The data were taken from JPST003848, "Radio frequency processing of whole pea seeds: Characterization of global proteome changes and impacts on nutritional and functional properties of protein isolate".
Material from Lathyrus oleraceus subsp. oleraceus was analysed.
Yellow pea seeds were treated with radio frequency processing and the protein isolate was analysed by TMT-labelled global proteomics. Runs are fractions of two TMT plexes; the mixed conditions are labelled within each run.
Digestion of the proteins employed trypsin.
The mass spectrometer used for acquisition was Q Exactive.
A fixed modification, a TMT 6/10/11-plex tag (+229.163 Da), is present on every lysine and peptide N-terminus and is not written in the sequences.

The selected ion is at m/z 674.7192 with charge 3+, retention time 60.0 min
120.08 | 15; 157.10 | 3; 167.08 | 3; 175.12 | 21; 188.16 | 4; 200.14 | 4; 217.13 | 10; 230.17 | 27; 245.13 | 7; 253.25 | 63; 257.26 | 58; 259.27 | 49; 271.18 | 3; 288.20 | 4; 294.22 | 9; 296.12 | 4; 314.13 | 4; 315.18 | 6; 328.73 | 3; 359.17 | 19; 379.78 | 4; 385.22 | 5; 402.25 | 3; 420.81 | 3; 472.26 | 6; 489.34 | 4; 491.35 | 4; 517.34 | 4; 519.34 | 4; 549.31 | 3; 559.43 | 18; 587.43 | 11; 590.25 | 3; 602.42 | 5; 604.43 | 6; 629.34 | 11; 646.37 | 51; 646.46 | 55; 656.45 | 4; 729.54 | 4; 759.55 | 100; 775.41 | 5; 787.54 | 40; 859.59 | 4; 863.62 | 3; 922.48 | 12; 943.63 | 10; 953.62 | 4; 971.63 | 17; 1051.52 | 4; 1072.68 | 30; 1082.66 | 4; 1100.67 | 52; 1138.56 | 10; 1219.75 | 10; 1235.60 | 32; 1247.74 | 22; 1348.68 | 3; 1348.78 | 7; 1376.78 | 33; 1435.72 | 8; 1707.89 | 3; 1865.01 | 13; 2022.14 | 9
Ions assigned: 175.12 (y(1)), 288.20 (y(2)), 402.25 (y(3)), 549.31 (y(4)), 646.37 (y(5)), 775.41 (y(6)), 922.48 (y(7)), 1051.52 (y(8)), 1138.56 (y(9)), 1235.60 (y(10)), 1348.68 (y(11)), 1435.72 (y(12)), 587.43 (b(1)), 294.22 (b(1)(2+)), 787.54 (b(3)), 971.63 (b(5)), 1100.67 (b(6)), 1247.74 (b(7)), 1376.78 (b(8)), 271.18 (y(2)-NH3), 385.22 (y(3)-NH3), 629.34 (y(5)-NH3), 315.18 (y(5)-NH3(2+)), 656.45 (b(2)-H2O), 328.73 (b(2)-H2O(2+)), 953.62 (b(5)-H2O), 1082.66 (b(6)-H2O), 559.43 (a(1)), 646.46 (a(2)), 759.55 (a(3)), 943.63 (a(5)), 1072.68 (a(6)), 1219.75 (a(7)), 2022.14 (prec), 217.13 (int(PF-CO)), 245.13 (int(PF)), 296.12 (int(PSE-H2O)), 314.13 (int(PSE)), 359.17 (int(PFN)), 472.26 (int(PFNL)), 590.25 (int(PSEFE)), 120.08 (immonium F), 230.17 (cleaved tag)
Candidates, best first:
1. KSLPSEFEPFNLR | 0.99
Chemical formula: C88[13C]8H150N20[15N]2O25
Matched intensity: 74%
Bond coverage: 12 of 12
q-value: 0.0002
Precursor neutral mass: 2021.136 Da
Residues the ladder does not order: none